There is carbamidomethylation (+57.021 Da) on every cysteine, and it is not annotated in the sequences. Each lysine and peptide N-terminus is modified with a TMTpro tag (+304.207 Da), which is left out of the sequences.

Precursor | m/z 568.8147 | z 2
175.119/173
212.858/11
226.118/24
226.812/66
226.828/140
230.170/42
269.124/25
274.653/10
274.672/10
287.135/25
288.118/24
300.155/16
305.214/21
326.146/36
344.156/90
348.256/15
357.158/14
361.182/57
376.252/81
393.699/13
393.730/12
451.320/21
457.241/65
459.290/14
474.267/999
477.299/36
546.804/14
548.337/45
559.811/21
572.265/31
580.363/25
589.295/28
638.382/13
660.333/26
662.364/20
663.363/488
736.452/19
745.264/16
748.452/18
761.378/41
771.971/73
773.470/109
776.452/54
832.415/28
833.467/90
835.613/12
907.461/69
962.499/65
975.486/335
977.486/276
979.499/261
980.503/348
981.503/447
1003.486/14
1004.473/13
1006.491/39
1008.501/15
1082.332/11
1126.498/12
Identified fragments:
mz,ion
175.119,y1+ +R
361.182,y3+ +GE
474.267,y4+ +I
589.295,y5+ +D
660.333,y6+ +A
761.378,y7+ +T
376.252,b1+ +A
477.299,b2+ +T
548.337,b3+ +A
663.363,b4+ +D
776.452,b5+ +I
833.467,b6+ +G
962.499,b7+ +E
287.135,y2-NH3+
344.156,y3-NH3+
457.241,y4-NH3+
572.265,y5-NH3+
459.290,b2-H2O+
348.256,a1+
748.452,a5+
559.811,precursor-H2O++
288.118,internal TAD
300.155,internal ADI
305.214,cleaved tag
Peptide: ATADIGER, 0.99
PTMs: only the fixed ones | Theoretical neutral mass: 1135.6158 Da | Error: -0.8 ppm | Backbone bonds with an ion: 7 of 7 | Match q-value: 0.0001 | From protein: Nucleic acid binding protein (Bd1395, Q6MN66) | Measured neutral mass: 1135.615 Da | Residues whose order the peaks leave open: none

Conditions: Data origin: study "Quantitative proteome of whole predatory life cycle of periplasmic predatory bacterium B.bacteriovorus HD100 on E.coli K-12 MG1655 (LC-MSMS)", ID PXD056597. Origin (species): Bdellovibrio bacteriovorus HD100. Proteins were subjected to digestion with trypsin. Data were collected on Orbitrap Fusion Lumos.